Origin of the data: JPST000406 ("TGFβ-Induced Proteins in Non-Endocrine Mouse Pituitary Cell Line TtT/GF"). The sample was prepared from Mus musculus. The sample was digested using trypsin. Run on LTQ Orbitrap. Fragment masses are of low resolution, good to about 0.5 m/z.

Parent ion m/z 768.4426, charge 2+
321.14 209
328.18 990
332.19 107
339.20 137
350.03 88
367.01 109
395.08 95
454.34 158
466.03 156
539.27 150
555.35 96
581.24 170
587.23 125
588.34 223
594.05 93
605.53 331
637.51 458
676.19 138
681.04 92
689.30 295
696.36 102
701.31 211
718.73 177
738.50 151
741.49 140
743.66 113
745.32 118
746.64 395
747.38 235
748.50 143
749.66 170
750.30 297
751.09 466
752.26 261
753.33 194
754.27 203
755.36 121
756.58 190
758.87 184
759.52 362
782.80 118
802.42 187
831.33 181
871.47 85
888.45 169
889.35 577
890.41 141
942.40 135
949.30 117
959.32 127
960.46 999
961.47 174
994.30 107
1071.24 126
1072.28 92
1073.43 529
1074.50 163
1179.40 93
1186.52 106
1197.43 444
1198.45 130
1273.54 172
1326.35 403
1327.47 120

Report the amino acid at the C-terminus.
Lysine [K].

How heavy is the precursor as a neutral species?
M = (m/z − 1.00728) × 2 = 1534.871 Da.

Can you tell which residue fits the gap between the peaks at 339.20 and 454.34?
It works out to 115.14, which fits aspartate (D) (residue mass 115.03).

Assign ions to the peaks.
339.20 → y3 +EGK[+6.0201]
454.34 → y4 +D
588.34 → y5 +K[+6.0201]
701.31 → y6 +L
802.42 → y7 +T
889.35 → y8 +S
960.46 → y9 +A
1073.43 → y10 +L
1186.52 → y11 +I
1273.54 → y12 +S
637.51 → y12^2
350.03 → b3 +VYS
1197.43 → b11
321.14 → y3-H2O
942.40 → y9-H2O
332.19 → b3-H2O
759.52 → p-H2O^2
890.41 → y8 13C
961.47 → y9 13C
1074.50 → y10 13C
1198.45 → b11 13C

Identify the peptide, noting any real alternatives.
VYSILASTLK[+6.0201]DEGK[+6.0201] (99%)